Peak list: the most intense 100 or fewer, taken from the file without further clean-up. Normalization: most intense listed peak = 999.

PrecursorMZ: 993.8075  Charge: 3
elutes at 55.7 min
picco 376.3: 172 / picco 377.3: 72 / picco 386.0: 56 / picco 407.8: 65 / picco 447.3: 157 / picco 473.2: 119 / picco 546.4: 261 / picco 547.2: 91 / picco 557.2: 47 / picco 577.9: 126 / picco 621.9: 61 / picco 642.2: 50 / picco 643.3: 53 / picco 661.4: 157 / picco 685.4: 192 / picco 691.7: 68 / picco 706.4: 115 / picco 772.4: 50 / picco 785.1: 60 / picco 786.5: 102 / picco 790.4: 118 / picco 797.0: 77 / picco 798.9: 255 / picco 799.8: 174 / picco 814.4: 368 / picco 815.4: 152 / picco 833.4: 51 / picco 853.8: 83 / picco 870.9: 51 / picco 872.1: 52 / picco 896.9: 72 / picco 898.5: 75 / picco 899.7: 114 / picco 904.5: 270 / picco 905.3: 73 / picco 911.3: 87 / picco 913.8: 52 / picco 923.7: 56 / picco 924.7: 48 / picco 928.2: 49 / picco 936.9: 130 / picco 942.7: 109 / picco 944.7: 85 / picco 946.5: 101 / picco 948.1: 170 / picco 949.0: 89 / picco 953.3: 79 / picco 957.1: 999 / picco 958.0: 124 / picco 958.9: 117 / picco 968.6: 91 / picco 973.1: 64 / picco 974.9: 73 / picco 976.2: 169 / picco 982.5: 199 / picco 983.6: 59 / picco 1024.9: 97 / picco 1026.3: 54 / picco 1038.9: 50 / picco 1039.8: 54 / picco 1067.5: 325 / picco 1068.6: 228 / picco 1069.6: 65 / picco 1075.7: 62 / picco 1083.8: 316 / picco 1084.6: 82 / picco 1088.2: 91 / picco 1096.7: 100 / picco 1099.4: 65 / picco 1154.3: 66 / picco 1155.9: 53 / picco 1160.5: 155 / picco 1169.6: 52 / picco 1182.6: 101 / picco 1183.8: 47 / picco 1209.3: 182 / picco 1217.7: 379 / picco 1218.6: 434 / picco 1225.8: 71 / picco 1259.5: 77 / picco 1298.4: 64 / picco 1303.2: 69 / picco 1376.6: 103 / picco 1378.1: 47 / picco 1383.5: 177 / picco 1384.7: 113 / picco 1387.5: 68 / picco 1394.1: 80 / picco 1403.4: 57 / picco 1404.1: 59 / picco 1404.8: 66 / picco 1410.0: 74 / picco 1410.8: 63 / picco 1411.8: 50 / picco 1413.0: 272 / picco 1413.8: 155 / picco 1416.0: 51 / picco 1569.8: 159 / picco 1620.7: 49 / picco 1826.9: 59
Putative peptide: (tmt)-RGGGQEPGGEAGQGESNDYNEDVAK(tmt) (prob. 0.99)
Explained intensity: 49%; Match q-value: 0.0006; Species: Paratrimastix pyriformis; Residues whose order the peaks leave open: R1-G4, P7-G8, G9-E10, A11-Q13, G14-E15, S16-N17
Annotation: 376.3: y1, 447.3: y2, 546.4: y3, 661.4: y4, 790.4: y5, 904.5: y6, 1067.5: y7, 1182.6: y8, 1383.5: y10, 1569.8: y12, 1083.8: y19^2+, 557.2: b4, 685.4: b5, 814.4: b6, 407.8: b6^2+, 968.6: b8, 577.9: b10^2+, 798.9: b15^2+, 899.7: b17^2+, 957.1: b18^2+, 1217.7: b22^2+, 772.4: y5-H2O, 833.4: b16-H2O^2+, 948.1: b18-H2O^2+, 786.5: a6, 547.2: y3 iso1, 815.4: b6 iso1, 1068.6: y7 iso1, 1183.8: y8 iso1, 1384.7: y10 iso1

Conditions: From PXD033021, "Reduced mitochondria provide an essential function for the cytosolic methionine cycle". The sample was prepared from Paratrimastix pyriformis. Sample conditions: material: cells; tmt channels: differential centrifugation subcellular fractions (LOPIT). The sample was digested using trypsin. Acquisition: CID on Orbitrap Fusion. Low-resolution MS/MS; allow 0.5 m/z on fragment masses.